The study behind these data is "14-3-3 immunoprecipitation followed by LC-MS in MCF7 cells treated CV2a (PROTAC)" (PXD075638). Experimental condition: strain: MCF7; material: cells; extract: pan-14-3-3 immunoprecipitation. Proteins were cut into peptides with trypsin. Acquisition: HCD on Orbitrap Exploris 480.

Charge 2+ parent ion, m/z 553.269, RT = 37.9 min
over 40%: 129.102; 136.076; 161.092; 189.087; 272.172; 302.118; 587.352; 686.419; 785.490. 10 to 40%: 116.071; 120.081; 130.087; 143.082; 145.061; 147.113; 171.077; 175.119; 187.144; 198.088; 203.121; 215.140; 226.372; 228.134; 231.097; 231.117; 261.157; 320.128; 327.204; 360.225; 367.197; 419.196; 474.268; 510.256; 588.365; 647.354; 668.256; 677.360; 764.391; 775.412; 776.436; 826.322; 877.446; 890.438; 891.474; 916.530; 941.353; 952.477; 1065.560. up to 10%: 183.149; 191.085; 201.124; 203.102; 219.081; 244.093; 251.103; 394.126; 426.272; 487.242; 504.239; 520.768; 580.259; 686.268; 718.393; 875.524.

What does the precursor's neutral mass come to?
In daltons, 1104.523, from (m/z − 1.00728) × 2.

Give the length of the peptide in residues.
Length: 11 residues.

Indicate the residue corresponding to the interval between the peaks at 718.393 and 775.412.
Measured gap 57.019 versus residue mass 57.021: a match to glycine (G).

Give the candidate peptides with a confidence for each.
1. GSADGAFLDPR (99%)

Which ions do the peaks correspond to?
120.081: imm. F
145.061: b(2)
175.119: y(1)
198.088: b(3)-H2O
272.172: y(2)
647.354: y(5)
718.393: y(6)
775.412: y(7)
890.438: y(8)

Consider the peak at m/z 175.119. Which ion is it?
m/z 175.119, ion y(1), the last residue (R), charge 1+.